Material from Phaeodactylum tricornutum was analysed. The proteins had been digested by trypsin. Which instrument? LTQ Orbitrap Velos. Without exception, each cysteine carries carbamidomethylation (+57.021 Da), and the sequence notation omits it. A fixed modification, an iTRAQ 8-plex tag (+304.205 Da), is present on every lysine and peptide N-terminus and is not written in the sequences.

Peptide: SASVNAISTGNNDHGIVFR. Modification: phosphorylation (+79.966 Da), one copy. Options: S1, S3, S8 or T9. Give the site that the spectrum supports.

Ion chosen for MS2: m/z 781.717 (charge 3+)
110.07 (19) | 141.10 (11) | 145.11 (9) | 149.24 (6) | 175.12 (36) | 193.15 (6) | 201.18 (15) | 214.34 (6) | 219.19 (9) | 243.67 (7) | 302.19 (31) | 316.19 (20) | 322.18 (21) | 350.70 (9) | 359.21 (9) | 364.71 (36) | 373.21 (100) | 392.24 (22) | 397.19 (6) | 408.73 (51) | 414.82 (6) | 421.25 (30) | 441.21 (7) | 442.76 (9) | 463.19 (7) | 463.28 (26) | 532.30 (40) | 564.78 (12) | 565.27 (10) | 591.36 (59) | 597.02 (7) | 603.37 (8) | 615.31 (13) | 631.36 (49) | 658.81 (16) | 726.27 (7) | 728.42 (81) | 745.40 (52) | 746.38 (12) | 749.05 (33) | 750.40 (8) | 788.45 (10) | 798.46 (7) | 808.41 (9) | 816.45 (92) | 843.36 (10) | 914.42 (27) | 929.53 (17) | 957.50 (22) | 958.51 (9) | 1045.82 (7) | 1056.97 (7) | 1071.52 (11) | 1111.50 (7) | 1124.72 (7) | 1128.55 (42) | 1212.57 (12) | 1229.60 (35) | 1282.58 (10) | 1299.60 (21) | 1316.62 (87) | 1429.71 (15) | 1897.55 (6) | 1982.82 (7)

Judged by b1+ at 392.24 and b2+ at 463.28, the fit is to S3 and not to S1. Fits S3, not S8: b6+ at 914.42, y12+ at 1316.62 and y13+ at 1429.71. Compatible with b6+ at 914.42, y11+ at 1229.60 and y12+ at 1316.62: S3. Not compatible: T9. Result: site S3, SAS[+79.9663]VNAISTGNNDHGIVFR.

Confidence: near certain
Fragment matches: imm H at 110.07, y1+ at 175.12, y2+ at 322.18, y6++ at 364.71, internal AIST at 373.21, b1+ at 392.24, y3+ at 421.25, b2+ at 463.28, b3-H3PO4+ at 532.30, y10++ at 564.78, y5+ at 591.36, y11++ at 615.31, b4-H3PO4+ at 631.36, y6+ at 728.42, b5-H3PO4+ at 745.40, precursor-H3PO4+++ at 749.05, b6-H3PO4+ at 816.45, b6+ at 914.42, b7-H3PO4+ at 929.53, y9+ at 1071.52, y10+ at 1128.55, y11-NH3+ at 1212.57, y11+ at 1229.60, y12-NH3+ at 1299.60, y12+ at 1316.62, y13+ at 1429.71